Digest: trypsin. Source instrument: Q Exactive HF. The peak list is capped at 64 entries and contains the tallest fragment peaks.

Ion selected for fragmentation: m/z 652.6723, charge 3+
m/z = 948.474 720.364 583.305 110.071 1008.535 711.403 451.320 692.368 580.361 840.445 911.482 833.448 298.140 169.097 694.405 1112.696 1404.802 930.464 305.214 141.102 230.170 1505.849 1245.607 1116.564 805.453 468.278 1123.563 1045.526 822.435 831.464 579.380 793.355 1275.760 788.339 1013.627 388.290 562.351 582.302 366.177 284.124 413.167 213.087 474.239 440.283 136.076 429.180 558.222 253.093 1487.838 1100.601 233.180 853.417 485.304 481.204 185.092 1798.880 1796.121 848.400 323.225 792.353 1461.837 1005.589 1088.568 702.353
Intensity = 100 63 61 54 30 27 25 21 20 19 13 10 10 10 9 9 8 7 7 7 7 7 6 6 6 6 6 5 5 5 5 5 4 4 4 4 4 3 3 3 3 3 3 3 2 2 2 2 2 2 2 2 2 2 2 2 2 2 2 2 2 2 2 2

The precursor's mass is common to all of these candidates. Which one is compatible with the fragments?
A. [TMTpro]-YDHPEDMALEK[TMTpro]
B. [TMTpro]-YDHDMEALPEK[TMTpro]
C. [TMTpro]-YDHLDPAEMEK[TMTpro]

C: [TMTpro]-YDHLDPAEMEK[TMTpro].

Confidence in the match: firm, 99%
Fragment ions:
- 948.47: b5
- 720.36: b3
- 583.31: b2
- 110.07: immonium H
- 1008.54: y6
- 711.40: y3
- 451.32: y1
- 692.37: a3
- 580.36: y2
- 840.45: y4
- 911.48: y5
- 833.45: b4
- 298.14: PAE internal
- 169.10: PA internal
- 930.46: b5-H2O
- 305.21: tag ion
- 141.10: PA-CO internal
- 1245.61: b8
- 1116.56: b7
- 805.45: a4
- 468.28: b1
- 1123.56: y7
- 1045.53: b6
- 822.44: y4-H2O
- 562.35: y2-H2O
- 366.18: DHL internal
- 284.12: DPA internal
- 413.17: DPAE internal
- 213.09: DP internal
- 440.28: a1
- 136.08: immonium Y
- 429.18: PAEM internal
- 558.22: PAEME internal
- 253.09: DH internal
- 481.20: DHLD internal
- 185.09: DP-CO internal
- 1088.57: a7
- 702.35: b3-H2O